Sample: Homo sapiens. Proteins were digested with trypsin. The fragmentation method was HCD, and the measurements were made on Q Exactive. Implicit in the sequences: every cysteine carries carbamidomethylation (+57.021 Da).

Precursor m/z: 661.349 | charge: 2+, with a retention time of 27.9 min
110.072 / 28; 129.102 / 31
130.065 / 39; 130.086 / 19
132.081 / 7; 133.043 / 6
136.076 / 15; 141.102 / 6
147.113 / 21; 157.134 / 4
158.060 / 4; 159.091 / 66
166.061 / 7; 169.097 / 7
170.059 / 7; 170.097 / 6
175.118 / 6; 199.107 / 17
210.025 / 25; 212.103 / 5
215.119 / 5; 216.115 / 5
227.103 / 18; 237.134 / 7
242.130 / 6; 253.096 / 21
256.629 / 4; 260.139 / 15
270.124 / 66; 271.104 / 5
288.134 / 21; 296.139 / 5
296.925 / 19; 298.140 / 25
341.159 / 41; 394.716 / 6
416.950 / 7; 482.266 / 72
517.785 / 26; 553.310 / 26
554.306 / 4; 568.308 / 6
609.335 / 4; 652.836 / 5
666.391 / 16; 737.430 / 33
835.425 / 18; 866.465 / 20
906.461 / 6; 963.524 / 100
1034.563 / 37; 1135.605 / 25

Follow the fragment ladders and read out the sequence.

Precursor (2+) at m/z 661.349: neutral mass 1320.683 Da.

y series, read from the C-terminus, beginning at water plus a proton (19.018):
y1 147.113: +128.095 = K
y 553.310: +406.197 = a gap (residues unknown)
y 666.391: +113.081 = L/I
y 737.430: +71.039 = A
y 866.465: +129.035 = E
y 963.524: +97.059 = P
y 1034.563: +71.039 = A
y 1135.605: +101.042 = T
From the end of the y ladder to the whole peptide (MH+): 186.09 = W

Sequence with mass gaps: WTAPEAL[406.197 Da]K. I and L are not distinguished.

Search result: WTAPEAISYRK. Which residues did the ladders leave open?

SYR weighs 406.196, for the gap of 406.197.
Whole peptide: calculated 1320.683 Da, measured 1320.683.

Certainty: very high
Labelled peaks:
m/z 129.102: y1-H2O
m/z 130.086: y1-NH3
m/z 136.076: immonium Y
m/z 141.102: internal AP-CO
m/z 147.113: y1
m/z 159.091: immonium W
m/z 169.097: internal AP
m/z 199.107: internal PE-CO
m/z 227.103: internal PE
m/z 260.139: a2
m/z 270.124: b2-H2O
m/z 288.134: b2
m/z 298.140: internal APE
m/z 341.159: b3-H2O
m/z 482.266: y8 2+
m/z 517.785: y9 2+
m/z 553.310: y4
m/z 568.308: y10 2+
m/z 652.836: precursor-NH3 2+
m/z 666.391: y5
m/z 737.430: y6
m/z 866.465: y7
m/z 963.524: y8
m/z 1034.563: y9
m/z 1135.605: y10